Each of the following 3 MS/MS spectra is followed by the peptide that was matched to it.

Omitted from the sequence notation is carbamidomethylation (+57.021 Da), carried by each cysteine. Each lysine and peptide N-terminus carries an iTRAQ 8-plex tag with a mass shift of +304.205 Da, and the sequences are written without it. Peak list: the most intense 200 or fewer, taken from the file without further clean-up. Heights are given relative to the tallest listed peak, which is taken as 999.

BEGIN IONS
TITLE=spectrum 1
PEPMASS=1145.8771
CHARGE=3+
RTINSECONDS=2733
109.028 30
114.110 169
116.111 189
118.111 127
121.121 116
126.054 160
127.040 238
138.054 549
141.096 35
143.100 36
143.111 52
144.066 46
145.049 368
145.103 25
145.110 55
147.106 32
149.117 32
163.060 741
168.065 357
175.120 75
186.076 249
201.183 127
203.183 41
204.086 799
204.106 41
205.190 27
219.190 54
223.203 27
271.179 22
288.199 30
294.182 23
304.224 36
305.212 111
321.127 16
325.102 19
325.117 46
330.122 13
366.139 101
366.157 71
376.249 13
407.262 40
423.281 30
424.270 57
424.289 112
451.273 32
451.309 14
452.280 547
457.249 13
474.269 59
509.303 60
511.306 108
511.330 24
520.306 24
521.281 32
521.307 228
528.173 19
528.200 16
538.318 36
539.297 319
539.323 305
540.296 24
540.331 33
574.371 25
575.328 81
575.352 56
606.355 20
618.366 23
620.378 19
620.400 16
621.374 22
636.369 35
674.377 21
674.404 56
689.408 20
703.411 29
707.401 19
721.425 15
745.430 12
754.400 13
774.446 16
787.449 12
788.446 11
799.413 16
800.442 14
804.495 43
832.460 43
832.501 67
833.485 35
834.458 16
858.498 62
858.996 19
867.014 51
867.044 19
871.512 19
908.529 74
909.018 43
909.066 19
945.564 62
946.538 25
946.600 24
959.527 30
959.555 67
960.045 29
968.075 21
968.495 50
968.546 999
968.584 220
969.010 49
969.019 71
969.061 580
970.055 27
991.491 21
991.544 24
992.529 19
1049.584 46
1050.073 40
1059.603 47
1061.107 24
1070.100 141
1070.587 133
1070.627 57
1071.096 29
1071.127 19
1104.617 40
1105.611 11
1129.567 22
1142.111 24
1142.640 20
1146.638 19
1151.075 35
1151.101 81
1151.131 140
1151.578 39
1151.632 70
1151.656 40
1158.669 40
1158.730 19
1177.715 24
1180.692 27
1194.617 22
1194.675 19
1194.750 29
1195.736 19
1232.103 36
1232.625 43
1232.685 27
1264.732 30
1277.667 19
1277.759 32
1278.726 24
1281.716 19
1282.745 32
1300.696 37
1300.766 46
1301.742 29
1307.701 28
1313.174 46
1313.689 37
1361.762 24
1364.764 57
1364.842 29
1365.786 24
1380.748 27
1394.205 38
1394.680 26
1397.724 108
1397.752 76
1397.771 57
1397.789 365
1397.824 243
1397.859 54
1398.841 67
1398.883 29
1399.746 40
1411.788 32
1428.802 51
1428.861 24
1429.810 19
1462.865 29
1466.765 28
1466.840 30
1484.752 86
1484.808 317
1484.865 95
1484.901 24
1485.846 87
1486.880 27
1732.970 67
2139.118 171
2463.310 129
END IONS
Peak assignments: 175.120 = y(1) +R, 288.199 = y(2) +L, 575.328 = y(4) +TW, 674.404 = y(5) +V, 451.273 = y(7)^2 +IN, 452.280 = b(1) +F, 539.323 = b(2) +S, 636.369 = b(3) +P, 832.501 = b(5) +PV, 945.564 = b(6) +I, 1059.603 = b(7) +N, 1158.669 = b(8) +V, 521.307 = b(2)-18, 1428.802 = b(10)-17, 424.289 = a(1), 804.495 = a(5), 138.054 = HexNAc fragment oxonium, 144.066 = HexNAc fragment oxonium, 168.065 = HexNAc-2H2O oxonium, 186.076 = HexNAc-H2O oxonium, 204.086 = HexNAc oxonium, 366.139 = HexHexNAc oxonium, 867.014 = Y0^2, 968.546 = Y1^2, 1070.100 = Y2^2, 1151.101 = Y3^2, 1313.174 = Y5^2, 2463.310 = Y4, 294.182 = int(PPV), 620.378 = int(PPVINV), 305.212 = tag ion, 114.110 = reporter, 116.111 = reporter, 118.111 = reporter, 121.121 = reporter, 540.331 = b(2) isotope, 1429.810 = b(10)-17 isotope
Possible sequences:
#1 FSPPVINVTWLR carrying about 1703 Da of N-glycan of unsettled composition	0.90

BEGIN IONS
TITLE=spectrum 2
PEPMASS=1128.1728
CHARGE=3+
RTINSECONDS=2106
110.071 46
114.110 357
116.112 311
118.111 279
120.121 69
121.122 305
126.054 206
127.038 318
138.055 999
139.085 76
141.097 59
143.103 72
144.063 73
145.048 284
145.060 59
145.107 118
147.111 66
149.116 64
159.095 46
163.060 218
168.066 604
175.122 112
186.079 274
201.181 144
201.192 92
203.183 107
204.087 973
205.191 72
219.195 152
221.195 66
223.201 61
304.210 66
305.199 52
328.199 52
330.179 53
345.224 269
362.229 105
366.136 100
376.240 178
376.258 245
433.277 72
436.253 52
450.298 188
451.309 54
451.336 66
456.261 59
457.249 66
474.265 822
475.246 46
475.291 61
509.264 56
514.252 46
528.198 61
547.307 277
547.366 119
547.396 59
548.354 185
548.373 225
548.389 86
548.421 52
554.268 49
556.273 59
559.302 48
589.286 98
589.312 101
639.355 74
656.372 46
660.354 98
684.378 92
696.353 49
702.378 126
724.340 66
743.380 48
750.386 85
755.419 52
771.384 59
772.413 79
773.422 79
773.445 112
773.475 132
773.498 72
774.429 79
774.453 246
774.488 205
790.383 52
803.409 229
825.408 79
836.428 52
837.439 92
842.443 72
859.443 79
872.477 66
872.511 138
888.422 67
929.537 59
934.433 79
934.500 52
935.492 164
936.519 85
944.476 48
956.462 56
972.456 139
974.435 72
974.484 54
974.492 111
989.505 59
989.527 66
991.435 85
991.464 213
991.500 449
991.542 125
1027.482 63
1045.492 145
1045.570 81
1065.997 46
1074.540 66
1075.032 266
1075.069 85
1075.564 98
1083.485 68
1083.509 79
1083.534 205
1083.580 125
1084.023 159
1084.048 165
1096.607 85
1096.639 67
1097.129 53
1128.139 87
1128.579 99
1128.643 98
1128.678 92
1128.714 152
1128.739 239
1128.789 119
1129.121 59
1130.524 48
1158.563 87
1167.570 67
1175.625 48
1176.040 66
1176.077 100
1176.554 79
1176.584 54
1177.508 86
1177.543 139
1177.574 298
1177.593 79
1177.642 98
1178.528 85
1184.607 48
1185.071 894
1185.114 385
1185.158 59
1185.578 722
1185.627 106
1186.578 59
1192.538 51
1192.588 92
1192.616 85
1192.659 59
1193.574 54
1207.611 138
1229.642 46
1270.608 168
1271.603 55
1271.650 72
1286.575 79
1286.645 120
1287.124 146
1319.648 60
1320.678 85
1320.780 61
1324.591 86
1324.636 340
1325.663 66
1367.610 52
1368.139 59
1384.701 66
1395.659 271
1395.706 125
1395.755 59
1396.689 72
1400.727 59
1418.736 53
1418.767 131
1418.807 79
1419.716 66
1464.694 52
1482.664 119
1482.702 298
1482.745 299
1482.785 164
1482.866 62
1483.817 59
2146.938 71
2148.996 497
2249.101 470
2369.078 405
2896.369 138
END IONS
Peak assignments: 175.122 = y(1) +R, 345.224 = y(3) +GI, 474.265 = y(4) +E, 589.286 = y(5) +D, 702.378 = y(6) +L, 991.500 = y(9) +GMT, 1177.574 = y(10) +W, 1324.636 = y(11) +F, 1395.659 = y(12) +A, 1482.702 = y(13) +S, 433.277 = b(2) +AG, 547.307 = b(3) +N, 684.378 = b(4) +H, 825.408 = b(6)-17, 1158.563 = b(8)-17, 138.055 = HexNAc fragment oxonium, 144.063 = HexNAc fragment oxonium, 168.066 = HexNAc-2H2O oxonium, 186.079 = HexNAc-H2O oxonium, 204.087 = HexNAc oxonium, 366.136 = HexHexNAc oxonium, 1083.534 = Y0^2, 1185.071 = Y1^2, 2896.369 = Y4, 114.110 = reporter, 116.112 = reporter, 118.111 = reporter, 120.121 = reporter, 121.122 = reporter, 1185.578 = Y1^2 isotope
Possible sequences:
#1 AGN[+1216.4229]HSAFWGMTLDEGIR	0.90
PTMs: an N-glycan of composition HexNAc2Hex5 on N3
Share of listed intensity explained: 36%
Backbone bonds with an ion: 12 of 16
Organism: Felis catus

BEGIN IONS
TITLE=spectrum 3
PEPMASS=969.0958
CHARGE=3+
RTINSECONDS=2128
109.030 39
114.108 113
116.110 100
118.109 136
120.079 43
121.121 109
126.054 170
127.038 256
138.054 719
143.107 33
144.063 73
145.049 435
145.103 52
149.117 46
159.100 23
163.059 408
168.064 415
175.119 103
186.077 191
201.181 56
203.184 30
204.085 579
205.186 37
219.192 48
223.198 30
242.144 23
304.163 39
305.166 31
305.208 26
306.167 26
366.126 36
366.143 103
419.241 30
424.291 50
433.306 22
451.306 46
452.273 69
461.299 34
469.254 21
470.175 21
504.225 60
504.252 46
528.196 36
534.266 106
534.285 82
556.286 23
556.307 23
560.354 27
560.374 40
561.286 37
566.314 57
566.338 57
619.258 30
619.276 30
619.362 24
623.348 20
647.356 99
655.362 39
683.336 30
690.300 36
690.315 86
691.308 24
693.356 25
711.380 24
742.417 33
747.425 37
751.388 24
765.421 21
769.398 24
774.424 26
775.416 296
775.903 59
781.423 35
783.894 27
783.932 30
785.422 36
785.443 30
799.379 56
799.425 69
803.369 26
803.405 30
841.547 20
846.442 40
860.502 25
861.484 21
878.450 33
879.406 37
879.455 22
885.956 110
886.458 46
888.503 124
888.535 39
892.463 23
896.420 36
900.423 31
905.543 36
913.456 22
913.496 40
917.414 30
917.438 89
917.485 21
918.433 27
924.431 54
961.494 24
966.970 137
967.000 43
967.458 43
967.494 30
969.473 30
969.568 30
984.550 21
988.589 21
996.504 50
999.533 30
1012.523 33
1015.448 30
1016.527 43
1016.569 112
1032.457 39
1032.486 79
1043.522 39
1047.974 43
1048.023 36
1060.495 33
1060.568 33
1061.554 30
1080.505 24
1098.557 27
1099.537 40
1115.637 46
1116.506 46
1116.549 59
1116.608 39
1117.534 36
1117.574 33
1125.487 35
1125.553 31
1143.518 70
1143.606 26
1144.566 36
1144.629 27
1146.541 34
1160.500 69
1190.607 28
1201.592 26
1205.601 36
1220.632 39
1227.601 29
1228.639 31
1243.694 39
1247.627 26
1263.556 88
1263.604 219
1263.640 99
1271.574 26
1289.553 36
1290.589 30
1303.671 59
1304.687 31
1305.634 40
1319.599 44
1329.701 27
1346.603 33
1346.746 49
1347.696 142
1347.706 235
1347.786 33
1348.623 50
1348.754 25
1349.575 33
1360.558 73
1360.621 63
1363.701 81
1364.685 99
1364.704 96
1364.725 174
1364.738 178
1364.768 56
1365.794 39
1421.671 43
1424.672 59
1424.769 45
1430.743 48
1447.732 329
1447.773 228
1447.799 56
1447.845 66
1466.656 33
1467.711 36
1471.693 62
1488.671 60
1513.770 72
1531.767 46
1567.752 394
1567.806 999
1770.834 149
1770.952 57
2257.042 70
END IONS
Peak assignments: 175.119 = y(1) +R, 655.362 = y(5), 799.425 = y(7) +GS, 452.273 = b(1) +F, 566.314 = b(2) +N, 424.291 = a(1), 138.054 = HexNAc fragment oxonium, 144.063 = HexNAc fragment oxonium, 168.064 = HexNAc-2H2O oxonium, 186.077 = HexNAc-H2O oxonium, 204.085 = HexNAc oxonium, 366.143 = HexHexNAc oxonium, 885.956 = Y2^2, 966.970 = Y3^2, 1364.725 = Y0, 1567.806 = Y1, 2257.042 = Y5, 114.108 = reporter, 116.110 = reporter, 118.109 = reporter, 121.121 = reporter, 886.458 = Y2^2 isotope
Possible sequences:
#1 FN[+1540.5285]GSVSFFR	0.90
PTMs: an N-glycan of composition HexNAc2Hex7 on N2
Share of listed intensity explained: 31%
Backbone bonds with an ion: 4 of 8
Organism: Felis catus

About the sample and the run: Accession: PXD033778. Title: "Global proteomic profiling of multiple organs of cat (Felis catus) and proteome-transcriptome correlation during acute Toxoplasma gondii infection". The sample was sourced from Felis catus. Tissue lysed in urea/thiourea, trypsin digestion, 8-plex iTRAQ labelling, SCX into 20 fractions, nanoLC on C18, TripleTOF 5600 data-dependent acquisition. Proteolytic enzyme: trypsin. Instrument used: TripleTOF 5600.